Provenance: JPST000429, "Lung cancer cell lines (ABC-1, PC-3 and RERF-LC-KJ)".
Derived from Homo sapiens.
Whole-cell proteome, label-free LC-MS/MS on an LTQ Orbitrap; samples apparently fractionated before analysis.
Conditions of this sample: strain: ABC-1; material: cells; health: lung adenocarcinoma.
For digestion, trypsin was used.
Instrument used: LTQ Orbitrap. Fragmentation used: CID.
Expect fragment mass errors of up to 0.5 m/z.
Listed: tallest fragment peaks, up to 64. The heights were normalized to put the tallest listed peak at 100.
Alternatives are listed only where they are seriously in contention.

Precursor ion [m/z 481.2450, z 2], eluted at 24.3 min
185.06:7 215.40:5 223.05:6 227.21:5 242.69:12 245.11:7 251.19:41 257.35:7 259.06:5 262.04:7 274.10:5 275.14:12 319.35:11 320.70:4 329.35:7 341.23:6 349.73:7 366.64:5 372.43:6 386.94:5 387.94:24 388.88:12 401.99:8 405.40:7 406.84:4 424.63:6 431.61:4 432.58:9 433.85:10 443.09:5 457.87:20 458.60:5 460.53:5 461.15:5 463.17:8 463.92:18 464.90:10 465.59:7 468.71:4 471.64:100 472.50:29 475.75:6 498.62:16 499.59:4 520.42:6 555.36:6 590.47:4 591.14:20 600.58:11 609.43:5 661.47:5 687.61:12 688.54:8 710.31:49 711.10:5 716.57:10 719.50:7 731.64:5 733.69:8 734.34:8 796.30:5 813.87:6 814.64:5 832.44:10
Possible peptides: {"ELLDESQK": 0.50}
Measured neutral mass: 960.475 Da
Explained peaks: 275.14 y2 | 719.50 y6 | 832.44 y7 | 600.58 b5 | 687.61 b6 | 257.35 y2-H2O | 215.40 a2